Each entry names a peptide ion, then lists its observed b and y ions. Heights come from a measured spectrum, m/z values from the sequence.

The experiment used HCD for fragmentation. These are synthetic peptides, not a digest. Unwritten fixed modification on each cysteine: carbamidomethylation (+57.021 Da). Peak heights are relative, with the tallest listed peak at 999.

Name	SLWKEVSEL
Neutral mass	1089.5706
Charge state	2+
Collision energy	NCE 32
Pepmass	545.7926
#Product m/z	rel_int	label
132.102	999	y1
201.123	597	b2
261.145	61	y2
348.177	119	y3
387.203	150	b3
445.735	28	y7^2
447.245	18	y4
480.245	18	b8^2
502.277	18	y8^2
515.298	164	b4
576.288	60	y5
644.340	355	b5
704.383	385	y6
743.409	335	b6
830.441	200	b7
890.462	888	y7
959.483	194	b8

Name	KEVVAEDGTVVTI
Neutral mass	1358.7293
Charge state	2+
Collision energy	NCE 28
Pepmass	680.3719
#Product m/z	rel_int	label
132.102	91	y1
233.150	999	y2
258.145	24	b2
332.218	85	y3
357.213	77	b3
414.709	10	b8^2
431.286	5	y4
456.282	91	b4
465.232	76	b9^2
514.767	65	b10^2
527.319	60	b5
564.301	36	b11^2
614.825	194	b12^2
656.361	64	b6
771.388	79	b7
828.410	37	b8
833.425	12	y8
904.462	5	y9
929.457	273	b9
1028.526	561	b10
1127.594	369	b11
1228.642	28	b12

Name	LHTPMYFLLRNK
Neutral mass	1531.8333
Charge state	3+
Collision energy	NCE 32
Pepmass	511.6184
#Product m/z	rel_int	label
147.113	116	y1
251.150	999	b2
261.156	77	y2
265.674	45	y4^2
322.216	137	y5^2
352.198	352	b3
395.750	171	y6^2
417.257	211	y3
477.282	92	y7^2
530.341	756	y4
542.802	65	y8^2
580.291	251	b5
591.329	571	y9^2
641.852	604	y10^2
643.425	814	y5
693.871	46	b11^2
710.382	52	y11^2
743.354	140	b6
790.493	593	y6
890.423	67	b7
953.557	336	y7
1084.597	136	y8
1181.650	82	y9

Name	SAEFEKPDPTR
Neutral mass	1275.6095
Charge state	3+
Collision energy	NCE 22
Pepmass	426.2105
#Product m/z	rel_int	label
159.076	329	b2
175.119	7	y1
187.113	8	y3^2
276.167	2	y2
288.119	63	b3
293.153	35	y5^2
346.666	1	b6^2
357.201	76	y6^2
373.219	177	y3
395.193	1	b7^2
421.722	82	y7^2
435.187	7	b4
452.706	3	b8^2
488.246	7	y4
495.256	457	y8^2
559.777	999	y9^2
564.230	5	b5
585.299	134	y5
595.296	111	y10^2
692.325	1	b6
713.394	13	y6
842.437	8	y7

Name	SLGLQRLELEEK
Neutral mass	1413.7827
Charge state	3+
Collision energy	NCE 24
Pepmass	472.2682
#Product m/z	rel_int	label
147.113	12	y1
201.123	74	b2
258.145	25	b3
276.155	25	y2
328.198	1	b6^2
371.229	1	b4
405.198	4	y3
458.759	5	y7^2
518.282	10	y4
522.788	36	y8^2
579.330	30	y9^2
607.841	999	y10^2
647.325	4	y5
664.383	26	y11^2
760.409	3	y6

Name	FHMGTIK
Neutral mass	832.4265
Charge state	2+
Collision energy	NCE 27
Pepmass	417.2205
#Product m/z	rel_int	label
147.113	350	y1
260.197	66	y2
285.135	659	b2
343.686	999	y6^2
416.175	120	b3
418.266	130	y4
549.307	695	y5
574.244	88	b5
686.365	121	y6
687.328	60	b6

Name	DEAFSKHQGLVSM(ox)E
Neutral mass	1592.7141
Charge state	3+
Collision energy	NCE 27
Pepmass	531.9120
#Product m/z	rel_int	label
148.060	999	y1
245.077	812	b2
295.096	149	y2
316.114	370	b3
382.128	105	y3
463.182	77	b4
472.217	106	b8^2
500.728	68	b9^2
522.761	105	y9^2
557.270	250	b10^2
566.277	71	y10^2
606.804	395	b11^2
639.811	70	y11^2
650.320	465	b12^2
675.330	329	y12^2
723.838	261	b13^2

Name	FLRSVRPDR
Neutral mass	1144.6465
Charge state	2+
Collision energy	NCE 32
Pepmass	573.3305
#Product m/z	rel_int	label
175.119	999	y1
261.160	21	b2
380.235	17	b6^2
387.199	25	y3
417.261	45	b3
486.275	422	b8^2
504.293	12	b4
729.400	14	y6
759.462	36	b6
856.515	13	b7
971.542	413	b8